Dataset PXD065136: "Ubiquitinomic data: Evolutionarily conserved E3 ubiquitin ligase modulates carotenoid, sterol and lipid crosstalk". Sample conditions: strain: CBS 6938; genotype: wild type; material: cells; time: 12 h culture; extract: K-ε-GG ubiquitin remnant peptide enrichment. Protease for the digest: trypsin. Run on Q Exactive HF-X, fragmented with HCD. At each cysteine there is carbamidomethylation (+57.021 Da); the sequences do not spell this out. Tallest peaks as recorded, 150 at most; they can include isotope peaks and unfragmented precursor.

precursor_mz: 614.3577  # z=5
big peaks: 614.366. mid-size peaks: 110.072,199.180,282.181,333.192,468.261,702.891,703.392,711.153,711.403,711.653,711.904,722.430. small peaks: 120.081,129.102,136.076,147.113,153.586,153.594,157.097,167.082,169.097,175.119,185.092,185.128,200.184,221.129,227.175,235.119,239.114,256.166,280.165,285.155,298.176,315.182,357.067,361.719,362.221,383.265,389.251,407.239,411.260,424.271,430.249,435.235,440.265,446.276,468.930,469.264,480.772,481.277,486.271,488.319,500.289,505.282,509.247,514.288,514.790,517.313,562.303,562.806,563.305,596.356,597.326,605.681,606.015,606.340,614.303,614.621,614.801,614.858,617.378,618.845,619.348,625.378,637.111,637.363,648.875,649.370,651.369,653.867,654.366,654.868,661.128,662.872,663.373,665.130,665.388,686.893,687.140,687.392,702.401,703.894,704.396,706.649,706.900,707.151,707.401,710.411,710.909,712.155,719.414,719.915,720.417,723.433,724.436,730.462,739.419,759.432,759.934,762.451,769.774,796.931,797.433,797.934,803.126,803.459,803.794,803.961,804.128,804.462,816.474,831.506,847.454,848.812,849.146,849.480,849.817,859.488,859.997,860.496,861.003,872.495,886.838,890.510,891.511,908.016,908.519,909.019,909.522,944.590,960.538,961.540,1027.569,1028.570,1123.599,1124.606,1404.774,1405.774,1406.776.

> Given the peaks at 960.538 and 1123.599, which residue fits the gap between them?
Difference 163.061, in line with tyrosine (Y) (residue mass 163.063).

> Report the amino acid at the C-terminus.
Residue: arginine (R).

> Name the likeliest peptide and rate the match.
LIPSLHTLIQHPSLLPAIYTHPHVITR (high, 99%)

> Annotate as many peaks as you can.
175.119 y1; 389.251 y3; 488.319 y4; 625.378 y5; 722.430 y6; 361.719 y6^2; 859.488 y7; 430.249 y7^2; 960.538 y8; 480.772 y8^2; 1123.599 y9; 562.303 y9^2; 618.845 y10^2; 654.366 y11^2; 1404.774 y12; 702.891 y12^2; 468.930 y12^3; 759.432 y13^2; 908.016 y16^2; 605.681 y16^3; 651.369 y17^3; 803.126 y21^3; 848.812 y22^3; 227.175 b2; 411.260 b4; 762.451 b7; 719.414 b13^2; 710.411 b13-18^2; 199.180 a2; 383.265 a4; 157.097 internal PS-28; 167.082 internal PS-18; 169.097 internal PA; 185.092 internal PS; 185.128 internal AI; 235.119 internal HP; 239.114 internal HT; 280.165 internal IPS-18; 282.181 internal LPA; 298.176 internal IPS; 435.235 internal PSLH; 649.370 internal PSLHTL; 110.072 H immonium; 136.076 Y immonium; 200.184 a2+i; 362.221 y6^2+i; 469.264 y12^3+i; 481.277 y8^2+i; 562.806 y9^2+i; 563.305 y9^2+2i; 606.015 y16^3+i; 619.348 y10^2+i; 654.868 y11^2+i; 703.392 y12^2+i; 703.894 y12^2+2i; 704.396 y12^2+3i; 710.909 b13-18^2+i; 719.915 b13^2+i; 720.417 b13^2+2i; 723.433 y6+i; 724.436 y6+2i; 759.934 y13^2+i; 803.459 y21^3+i; 803.794 y21^3+2i; 804.128 y21^3+3i; 849.146 y22^3+i; 849.480 y22^3+2i; 849.817 y22^3+3i; 860.496 y7+i; 908.519 y16^2+i; 909.019 y16^2+2i; 909.522 y16^2+3i; 961.540 y8+i; 1124.606 y9+i; 1405.774 y12+i; 1406.776 y12+2i

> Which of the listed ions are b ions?
b2, b4, b7 and b13.